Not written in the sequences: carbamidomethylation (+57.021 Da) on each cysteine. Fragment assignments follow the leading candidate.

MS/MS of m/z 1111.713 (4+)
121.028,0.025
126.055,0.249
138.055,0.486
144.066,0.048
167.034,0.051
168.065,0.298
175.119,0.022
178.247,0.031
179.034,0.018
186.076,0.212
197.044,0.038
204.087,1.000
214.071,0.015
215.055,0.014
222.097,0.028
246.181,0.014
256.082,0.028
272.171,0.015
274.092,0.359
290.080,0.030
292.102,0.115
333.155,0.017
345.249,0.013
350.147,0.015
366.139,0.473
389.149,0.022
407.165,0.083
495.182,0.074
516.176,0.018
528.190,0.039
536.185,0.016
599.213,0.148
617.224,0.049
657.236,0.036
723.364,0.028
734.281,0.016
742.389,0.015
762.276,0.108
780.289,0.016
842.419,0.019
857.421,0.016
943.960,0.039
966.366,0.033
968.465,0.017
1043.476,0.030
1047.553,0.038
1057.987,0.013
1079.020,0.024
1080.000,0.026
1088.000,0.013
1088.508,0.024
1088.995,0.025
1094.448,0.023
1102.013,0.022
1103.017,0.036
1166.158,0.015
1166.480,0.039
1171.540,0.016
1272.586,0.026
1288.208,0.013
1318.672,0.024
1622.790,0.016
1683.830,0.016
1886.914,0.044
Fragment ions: 175.119 [y1 +R] | 742.389 [y5] | 857.421 [y6 +D] | 1043.476 [y8 +GE] | 1171.540 [y9 +Q] | 1272.586 [y10 +T] | 138.055 [ox HexNAc fragment] | 144.066 [ox HexNAc fragment] | 168.065 [ox HexNAc-2H2O] | 186.076 [ox HexNAc-H2O] | 204.087 [ox HexNAc] | 274.092 [ox NeuAc-H2O] | 292.102 [ox NeuAc] | 366.139 [ox HexHexNAc] | 528.190 [ox Hex2HexNAc] | 657.236 [ox HexHexNAcNeuAc] | 842.419 [Y0++] | 943.960 [Y1++] | 1683.830 [Y0] | 1886.914 [Y1]
ID: LANLTQGEDQYYLR with an N-glycan of about 2758 Da, composition not settled, taking the precursor as the M+2 isotope peak
Estimated confidence: 90%
Neutral mass: 4442.823 Da

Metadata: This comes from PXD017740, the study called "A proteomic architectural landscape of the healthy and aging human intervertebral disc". In terms of species, the sample is from Homo sapiens. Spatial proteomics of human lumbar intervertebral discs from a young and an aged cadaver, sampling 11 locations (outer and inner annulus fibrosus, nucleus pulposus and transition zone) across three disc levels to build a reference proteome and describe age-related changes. Proteins were cut into peptides with trypsin. Spectra were acquired by HCD fragmentation; the instrument was Orbitrap Fusion Lumos.